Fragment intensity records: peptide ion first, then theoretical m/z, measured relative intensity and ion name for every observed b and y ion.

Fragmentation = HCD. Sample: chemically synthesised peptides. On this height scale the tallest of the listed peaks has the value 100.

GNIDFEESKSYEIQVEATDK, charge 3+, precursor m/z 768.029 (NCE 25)
[147.113,12] "y1"
[172.072,49] "b2"
[285.156,10] "b3"
[363.187,8] "y3"
[400.183,14] "b4"
[434.225,18] "y4"
[452.243,9] "y8++"
[547.251,9] "b5"
[563.267,21] "y5"
[662.336,38] "y6"
[676.294,7] "b6"
[700.304,15] "b12++"
[705.859,8] "y12++"
[749.375,19] "y13++"
[756.846,7] "b13++"
[790.394,45] "y7"
[813.896,27] "y14++"
[820.876,6] "b14++"
[870.410,5] "b15++"
[878.418,52] "y15++"
[903.478,25] "y8"
[951.952,48] "y16++"
[1009.465,100] "y17++"
[1020.463,6] "b9"
[1032.521,17] "y9"
[1066.007,30] "y18++"
[1399.601,12] "b12"

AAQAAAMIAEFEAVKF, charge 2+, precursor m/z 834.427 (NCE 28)
[143.081,18] "b2"
[166.086,3] "y1"
[271.140,77] "b3"
[294.181,100] "y2"
[342.177,65] "b4"
[393.250,14] "y3"
[413.214,56] "b5"
[464.287,19] "y4"
[484.251,61] "b6"
[593.329,13] "y5"
[615.292,43] "b7"
[728.376,29] "b8"
[740.398,21] "y6"
[751.887,3] "b15++"
[763.390,4] "y14++"
[799.413,14] "b9"
[869.440,28] "y7"
[928.456,11] "b10"
[940.477,80] "y8"
[1053.562,60] "y9"
[1075.524,7] "b11"
[1184.602,69] "y10"
[1204.567,8] "b12"
[1255.639,87] "y11"
[1275.604,8] "b13"
[1326.676,51] "y12"
[1374.672,5] "b14"
[1397.713,36] "y13"

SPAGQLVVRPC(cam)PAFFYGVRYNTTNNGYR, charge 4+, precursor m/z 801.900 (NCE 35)
[175.119,57] "y1"
[185.092,93] "b2"
[256.129,30] "b3"
[313.151,21] "b4"
[338.182,9] "y2"
[441.209,12] "b5"
[554.293,9] "b6"
[583.311,8] "b11++"
[789.376,22] "y13++"
[818.390,10] "y20+++"
[851.413,27] "y21+++"
[861.437,13] "b23+++"
[862.911,16] "y14++"
[884.436,35] "y22+++"
[922.131,58] "y23+++"
[936.445,11] "y15++"
[937.466,24] "b25+++"
[964.817,28] "y24+++"
[983.824,97] "y25+++"
[1007.503,100] "y26+++"
[1020.490,22] "y17++"
[1102.491,31] "y9"
[1149.031,20] "y19++"

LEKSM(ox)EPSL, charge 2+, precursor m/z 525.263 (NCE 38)
[132.102,60] "y1"
[219.134,58] "y2"
[243.134,41] "b2"
[303.152,2] "b5++"
[316.187,100] "y3"
[367.673,8] "b6++"
[371.229,10] "b3"
[416.199,5] "b7++"
[445.229,7] "y4"
[458.261,14] "b4"
[459.715,2] "b8++"
[592.265,2] "y5"
[605.296,15] "b5"
[679.297,3] "y6"
[734.339,53] "b6"
[807.392,31] "y7"
[918.424,18] "b8"
[936.434,12] "y8"

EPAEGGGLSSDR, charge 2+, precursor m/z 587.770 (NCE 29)
[175.119,8] "y1"
[227.103,2] "b2"
[290.146,4] "y2"
[298.140,2] "b3"
[374.683,1] "y8++"
[377.178,12] "y3"
[427.182,1] "b4"
[439.204,2] "y9++"
[464.210,34] "y4"
[474.723,5] "y10++"
[484.204,1] "b5"
[523.249,21] "y11++"
[577.294,9] "y5"
[634.315,18] "y6"
[691.337,31] "y7"
[748.358,100] "y8"
[877.401,24] "y9"
[948.438,20] "y10"

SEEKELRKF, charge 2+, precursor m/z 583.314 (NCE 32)
[166.086,6] "y1"
[217.082,73] "b2"
[294.181,14] "y2"
[346.124,14] "b3"
[410.756,28] "y6++"
[436.727,5] "b7++"
[450.282,20] "y3"
[475.277,68] "y7++"
[500.775,52] "b8++"
[539.798,12] "y8++"
[563.366,62] "y4"
[603.262,14] "b5"
[692.409,100] "y5"
[820.504,75] "y6"
[872.447,11] "b7"
[949.547,69] "y7"

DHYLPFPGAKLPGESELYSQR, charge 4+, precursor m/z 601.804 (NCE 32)
[175.119,8] "y1"
[253.093,26] "b2"
[277.140,5] "y4++"
[303.178,6] "y2"
[313.650,4] "b5++"
[333.682,3] "y5++"
[390.210,53] "y3"
[416.156,56] "b3"
[529.241,72] "b4"
[544.618,5] "y15+++"
[553.273,100] "y4"
[583.278,3] "y10++"
[620.330,2] "b11++"
[626.293,23] "b5"
[639.820,1] "y11++"
[666.357,42] "y5"
[697.367,2] "b13++"
[701.346,1] "b19+++"
[739.386,1] "y13++"
[761.888,4] "b14++"
[767.897,4] "y14++"
[773.362,24] "b6"
[795.400,10] "y6"
[805.404,5] "b15++"
[816.423,20] "y15++"
[869.925,9] "b16++"
[870.414,12] "b7"
[882.432,7] "y7"
[926.467,2] "b17++"
[927.436,1] "b8"
[998.473,3] "b9"
[1068.496,2] "y9"
[1126.568,1] "b10"
[1165.548,23] "y10"
[1239.652,3] "b11"
[1278.632,4] "y11"

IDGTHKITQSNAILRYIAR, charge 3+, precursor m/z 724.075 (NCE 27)
[175.119,52] "y1"
[229.118,17] "b2"
[246.156,4] "y2"
[286.140,10] "b3"
[387.187,8] "b4"
[488.309,6] "y8++"
[522.303,6] "y4"
[524.246,32] "b5"
[545.330,5] "y9++"
[588.846,10] "y10++"
[633.826,4] "b12++"
[652.341,41] "b6"
[652.875,10] "y11++"
[690.367,9] "b13++"
[703.399,89] "y12++"
[759.941,100] "y13++"
[765.425,20] "b7"
[823.989,53] "y14++"
[866.473,5] "b8"
[892.518,12] "y15++"

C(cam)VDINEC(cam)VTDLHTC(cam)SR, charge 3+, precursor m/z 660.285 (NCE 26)
[175.119,3] "y1"
[260.106,19] "b2"
[375.133,35] "b3"
[387.190,3] "y6++"
[422.182,4] "y3"
[488.217,3] "b4"
[523.229,14] "y4"
[624.777,16] "y10++"
[689.298,13] "y11++"
[746.319,55] "y12++"
[773.372,5] "y6"
[802.861,18] "y13++"
[860.375,100] "y14++"
[989.447,18] "y8"

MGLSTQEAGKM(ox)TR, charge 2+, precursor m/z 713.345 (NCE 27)
[189.069,41] "b2"
[302.153,48] "b3"
[423.202,24] "y3"
[519.256,38] "y9++"
[562.772,100] "y10++"
[608.318,58] "y5"
[619.314,43] "y11++"
[647.825,58] "y12++"
[679.356,62] "y6"
[808.398,89] "y7"
[936.457,62] "y8"
[1037.504,52] "y9"
[1124.536,38] "y10"

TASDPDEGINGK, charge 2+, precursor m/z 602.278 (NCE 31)
[147.113,6] "y1"
[173.092,71] "b2"
[204.134,10] "y2"
[260.124,9] "b3"
[318.177,15] "y3"
[375.151,21] "b4"
[415.206,57] "y8++"
[488.283,8] "y5"
[732.352,14] "y7"
[829.405,100] "y8"
[944.432,21] "y9"
[1031.464,59] "y10"

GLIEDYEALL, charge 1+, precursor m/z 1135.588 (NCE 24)
[171.113,1] "b2"
[245.186,1] "y2"
[284.197,2] "b3"
[316.223,1] "y3"
[413.239,3] "b4"
[445.266,1] "y4"
[528.266,6] "b5"
[608.329,3] "y5"
[691.330,18] "b6"
[723.356,1] "y6"
[820.372,27] "b7"
[852.399,2] "y7"
[891.409,100] "b8"
[965.483,1] "y8"
[1004.494,86] "b9"